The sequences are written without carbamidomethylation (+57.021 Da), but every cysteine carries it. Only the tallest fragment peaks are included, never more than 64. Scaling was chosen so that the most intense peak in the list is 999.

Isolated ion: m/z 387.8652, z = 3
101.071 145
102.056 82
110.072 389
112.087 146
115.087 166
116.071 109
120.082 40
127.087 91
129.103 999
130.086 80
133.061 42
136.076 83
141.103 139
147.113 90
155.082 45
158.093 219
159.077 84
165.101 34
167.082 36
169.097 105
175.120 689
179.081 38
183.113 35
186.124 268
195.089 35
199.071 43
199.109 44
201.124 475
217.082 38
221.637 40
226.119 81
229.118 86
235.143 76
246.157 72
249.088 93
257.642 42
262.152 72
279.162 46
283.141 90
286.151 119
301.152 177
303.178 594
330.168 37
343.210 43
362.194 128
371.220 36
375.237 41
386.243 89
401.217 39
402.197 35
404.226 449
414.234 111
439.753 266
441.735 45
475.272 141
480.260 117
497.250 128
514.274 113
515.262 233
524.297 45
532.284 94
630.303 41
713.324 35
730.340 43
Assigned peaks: Imm-Q at 101.07 | Imm-R-NH3 at 112.09 | y1-NH3 at 158.09 | int. TG at 159.08 | b2-NH3 at 169.10 | y1 at 175.12 | b2 at 186.12 | int. TD-H2O at 199.07 | b4-NH3^2 at 199.11 | int. DI-CO at 201.12 | int. TD at 217.08 | int. DI at 229.12 | y2 at 246.16 | y5-H2O^2 at 257.64 | b3-H2O at 283.14 | y3-NH3 at 286.15 | b3 at 301.15 | y3 at 303.18 | int. DIT at 330.17 | a4 at 386.24 | y4 at 404.23 | b4 at 414.23 | y5-H2O at 514.27 | y5-NH3 at 515.26 | y5 at 532.28 | b6 at 630.30 | y7-H2O at 730.34
Sequence: GKDITDQTGAR [0.99]
Chemical formula: C46H80N16O19; Precursor mass error: -4.1 ppm; Intensity explained: 53%; Cleavages seen: 8 of 10; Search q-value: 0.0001

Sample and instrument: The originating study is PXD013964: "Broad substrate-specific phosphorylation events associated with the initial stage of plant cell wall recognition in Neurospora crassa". Organism of origin: Neurospora crassa. The protease used was trypsin. For these measurements the instrument was Q Exactive.